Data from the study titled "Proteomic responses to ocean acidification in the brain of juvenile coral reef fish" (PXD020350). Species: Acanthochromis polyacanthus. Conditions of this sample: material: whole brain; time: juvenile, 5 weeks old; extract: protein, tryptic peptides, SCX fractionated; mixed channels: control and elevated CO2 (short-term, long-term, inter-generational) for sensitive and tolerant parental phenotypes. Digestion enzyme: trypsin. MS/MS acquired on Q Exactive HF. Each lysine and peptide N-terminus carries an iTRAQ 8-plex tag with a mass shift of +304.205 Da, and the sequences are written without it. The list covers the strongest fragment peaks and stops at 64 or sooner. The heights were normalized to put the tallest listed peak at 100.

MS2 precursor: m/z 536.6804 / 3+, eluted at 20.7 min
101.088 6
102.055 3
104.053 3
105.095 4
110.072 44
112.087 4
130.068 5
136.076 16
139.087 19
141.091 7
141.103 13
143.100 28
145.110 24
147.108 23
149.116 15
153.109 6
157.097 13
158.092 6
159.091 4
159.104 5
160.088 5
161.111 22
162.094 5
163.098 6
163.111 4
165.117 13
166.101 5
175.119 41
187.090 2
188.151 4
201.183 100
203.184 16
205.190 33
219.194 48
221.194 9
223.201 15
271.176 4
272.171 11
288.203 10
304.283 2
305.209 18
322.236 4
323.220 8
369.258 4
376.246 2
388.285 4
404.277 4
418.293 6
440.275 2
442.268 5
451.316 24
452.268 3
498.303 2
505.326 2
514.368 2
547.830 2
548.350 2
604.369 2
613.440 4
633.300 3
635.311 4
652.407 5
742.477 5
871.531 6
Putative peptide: KEEVLILR
Est. probability: 0.75
Other candidates: KEEVLLLR (0.15)
I/L variants: identical fragment masses.
Observed mass: 1607.019 Da
Peak assignments (best match): 175.119 (y1), 305.209 (whole tag), 288.203 (y2), 158.092 (y1-NH3), 871.531 (y7), 652.407 (b6-NH3²⁺), 742.477 (y6), 369.258 (b1²⁺), 112.087 (Imm-R-NH3), 613.440 (y5), 271.176 (y2-NH3), 102.055 (Imm-E), 514.368 (y4), 604.369 (b5²⁺), 547.830 (b4²⁺), 498.303 (b3²⁺)